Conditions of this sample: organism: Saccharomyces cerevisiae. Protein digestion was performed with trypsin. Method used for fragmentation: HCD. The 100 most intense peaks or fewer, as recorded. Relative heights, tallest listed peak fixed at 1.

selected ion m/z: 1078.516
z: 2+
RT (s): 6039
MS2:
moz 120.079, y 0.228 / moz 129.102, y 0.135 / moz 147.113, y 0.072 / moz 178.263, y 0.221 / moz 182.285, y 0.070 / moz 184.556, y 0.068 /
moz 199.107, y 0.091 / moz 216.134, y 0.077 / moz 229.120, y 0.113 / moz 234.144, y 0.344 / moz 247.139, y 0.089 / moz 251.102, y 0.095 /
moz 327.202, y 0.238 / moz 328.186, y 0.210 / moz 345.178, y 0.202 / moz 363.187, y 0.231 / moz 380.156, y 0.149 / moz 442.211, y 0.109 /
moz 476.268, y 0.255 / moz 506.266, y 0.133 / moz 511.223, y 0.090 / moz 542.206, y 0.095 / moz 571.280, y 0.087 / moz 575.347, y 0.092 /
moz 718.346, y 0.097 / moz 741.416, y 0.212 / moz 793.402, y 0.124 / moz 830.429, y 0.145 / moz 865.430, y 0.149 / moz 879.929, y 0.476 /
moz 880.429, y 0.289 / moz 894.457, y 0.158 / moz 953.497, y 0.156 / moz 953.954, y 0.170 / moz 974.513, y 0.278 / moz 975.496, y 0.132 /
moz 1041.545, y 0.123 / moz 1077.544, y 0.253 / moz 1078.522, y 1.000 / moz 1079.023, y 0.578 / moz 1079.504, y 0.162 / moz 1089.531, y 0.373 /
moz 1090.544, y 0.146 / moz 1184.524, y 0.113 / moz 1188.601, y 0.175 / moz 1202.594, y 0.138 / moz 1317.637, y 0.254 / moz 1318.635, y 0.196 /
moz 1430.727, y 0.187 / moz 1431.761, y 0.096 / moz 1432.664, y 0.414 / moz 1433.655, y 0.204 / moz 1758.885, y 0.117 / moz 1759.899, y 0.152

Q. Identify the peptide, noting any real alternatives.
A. YSFPTKDEFFTSMVLESK [0.99]

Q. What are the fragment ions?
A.
ion	m/z
y(15)++	879.929
y(12)	1432.664
y(2)	234.144
y(15)++ iso1	880.429
y(4)	476.268
y(11)	1317.637
PTK internal	327.202
y(3)	363.187
immonium F	120.079
y(3)-H2O	345.178
y(11) iso1	1318.635
y(10)	1188.601
y(8)	894.457
y(15) iso1	1759.899
b(3)-H2O	380.156
y(1)-H2O	129.102
y(7)	793.402
y(9)	1041.545
y(15)	1758.885
b(2)	251.102
y(5)	575.347
PT internal	199.107
y(2)-H2O	216.134
y(1)	147.113

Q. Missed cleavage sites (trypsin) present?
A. After K6; 1 in total.